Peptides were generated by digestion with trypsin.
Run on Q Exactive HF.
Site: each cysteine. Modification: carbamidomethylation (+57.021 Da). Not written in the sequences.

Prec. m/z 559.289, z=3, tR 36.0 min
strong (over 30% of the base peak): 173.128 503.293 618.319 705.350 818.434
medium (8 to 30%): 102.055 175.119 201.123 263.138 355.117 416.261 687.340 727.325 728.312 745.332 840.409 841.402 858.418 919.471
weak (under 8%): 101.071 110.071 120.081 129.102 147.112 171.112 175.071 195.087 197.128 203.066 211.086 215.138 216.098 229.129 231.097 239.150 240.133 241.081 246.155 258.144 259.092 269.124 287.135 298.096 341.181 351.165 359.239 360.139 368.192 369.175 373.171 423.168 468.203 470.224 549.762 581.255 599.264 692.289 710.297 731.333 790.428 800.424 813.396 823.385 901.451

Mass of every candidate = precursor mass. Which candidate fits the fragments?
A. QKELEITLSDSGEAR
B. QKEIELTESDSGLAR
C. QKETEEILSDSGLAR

Answer: C (QKETEEILSDSGLAR). Ion matches (b and y): 2 for A, 7 for B and 11 for C.

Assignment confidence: almost certain
Fragment matches: 101.071 a1, 102.055 imm(E), 120.081 b2-H2O++, 171.112 int GL, 173.128 int LS-CO, 175.071 int SD-CO, 175.119 y1, 201.123 int LS, 203.066 int SD, 229.129 y2-NH3, 231.097 int ET, 239.150 b2-H2O, 240.133 b2-NH3, 241.081 int EE-H2O, 246.155 y2, 258.144 int KE, 259.092 int EE, 359.239 y3, 360.139 int ETE, 368.192 b3-H2O, 369.175 b3-NH3, 373.171 b6++, 416.261 y4, 470.224 b4-NH3, 503.293 y5, 599.264 b5-NH3, 618.319 y6, 687.340 y7-H2O, 705.350 y7, 727.325 b6-H2O, 728.312 b6-NH3, 745.332 b6, 800.424 y8-H2O, 818.434 y8, 840.409 b7-H2O, 858.418 b7